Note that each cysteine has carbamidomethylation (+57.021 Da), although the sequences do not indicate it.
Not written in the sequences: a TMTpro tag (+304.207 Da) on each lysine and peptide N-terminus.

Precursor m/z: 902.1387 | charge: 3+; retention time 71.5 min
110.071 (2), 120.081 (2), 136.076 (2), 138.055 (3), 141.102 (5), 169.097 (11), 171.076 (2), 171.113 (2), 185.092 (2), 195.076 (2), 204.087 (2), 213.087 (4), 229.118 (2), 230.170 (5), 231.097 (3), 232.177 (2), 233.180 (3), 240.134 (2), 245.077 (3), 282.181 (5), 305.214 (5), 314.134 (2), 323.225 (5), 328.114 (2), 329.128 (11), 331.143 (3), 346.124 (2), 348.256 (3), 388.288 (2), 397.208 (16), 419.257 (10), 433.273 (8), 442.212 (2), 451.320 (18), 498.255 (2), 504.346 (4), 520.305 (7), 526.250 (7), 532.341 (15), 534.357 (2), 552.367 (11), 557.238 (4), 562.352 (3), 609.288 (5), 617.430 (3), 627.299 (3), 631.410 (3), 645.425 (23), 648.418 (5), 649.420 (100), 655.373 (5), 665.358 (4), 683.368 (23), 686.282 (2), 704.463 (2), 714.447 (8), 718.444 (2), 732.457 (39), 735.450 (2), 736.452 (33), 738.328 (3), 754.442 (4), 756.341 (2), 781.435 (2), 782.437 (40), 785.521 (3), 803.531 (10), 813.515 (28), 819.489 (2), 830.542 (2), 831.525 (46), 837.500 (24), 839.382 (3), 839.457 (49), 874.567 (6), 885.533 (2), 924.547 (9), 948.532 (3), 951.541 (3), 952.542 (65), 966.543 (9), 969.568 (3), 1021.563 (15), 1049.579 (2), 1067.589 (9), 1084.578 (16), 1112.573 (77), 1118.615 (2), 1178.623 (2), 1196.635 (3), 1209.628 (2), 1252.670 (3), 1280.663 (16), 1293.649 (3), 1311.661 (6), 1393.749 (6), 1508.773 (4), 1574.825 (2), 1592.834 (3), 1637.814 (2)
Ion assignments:
451.320,y_1 +K
552.367,y_2 +T
649.420,y_3 +P
736.452,y_4 +S
837.500,y_5 +T
419.257,y_5++
966.543,y_6 +E
1067.589,y_7 +T
1196.635,y_8 +E
1311.661,y_9 +D
1592.834,y_12 +PAL
433.273,b_1 +Q
520.305,b_2 +S
683.368,b_3 +Y
782.437,b_4 +V
839.457,b_5 +G
952.542,b_6 +L
1112.573,b_7 +C
1209.628,b_8 +P
1280.663,b_9 +A
1393.749,b_10 +L
1508.773,b_11 +D
1637.814,b_12 +E
534.357,y_2-H2O
631.410,y_3-H2O
718.444,y_4-H2O
819.489,y_5-H2O
948.532,y_6-H2O
1049.579,y_7-H2O
1178.623,y_8-H2O
1293.649,y_9-H2O
1574.825,y_12-H2O
665.358,b_3-H2O
655.373,a_3
754.442,a_4
924.547,a_6
1084.578,a_7
1252.670,a_9
141.102,internal PA-CO
169.097,internal PA
171.113,internal GL
185.092,internal SP
213.087,internal ET-H2O
229.118,internal LD
231.097,internal ET
245.077,internal DE
282.181,internal PAL
328.114,internal DET-H2O
329.128,internal CPA
331.143,internal GLC
346.124,internal DET
397.208,internal PALD
442.212,internal LCPA
526.250,internal PALDE
627.299,internal PALDET
136.076,immonium Y
305.214,intact tag
ID: QSYVGLCPALDETETSPTK
Confidence: 99%
Mods: only the fixed ones
Elemental formula: C105[13C]14H192N24[15N]4O40S
Intensity explained: 71%
Bonds covered: 18 of 18
Protein match: Ankyrin 3 (Ank3, A0ABK0M8U1)
Protein's organism: Rattus norvegicus
Order not shown by the fragments: none

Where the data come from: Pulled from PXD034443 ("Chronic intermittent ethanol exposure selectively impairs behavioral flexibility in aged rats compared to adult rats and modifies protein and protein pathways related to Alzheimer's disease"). The sample was obtained from Rattus norvegicus. Recorded for this sample: material: hippocampus; time: aged (70 weeks old at start); tmt mix: ethanol gavage and water gavage rats; fraction: 22. Peptides were generated by digestion with trypsin. The mass spectrometer used for acquisition was Q Exactive HF.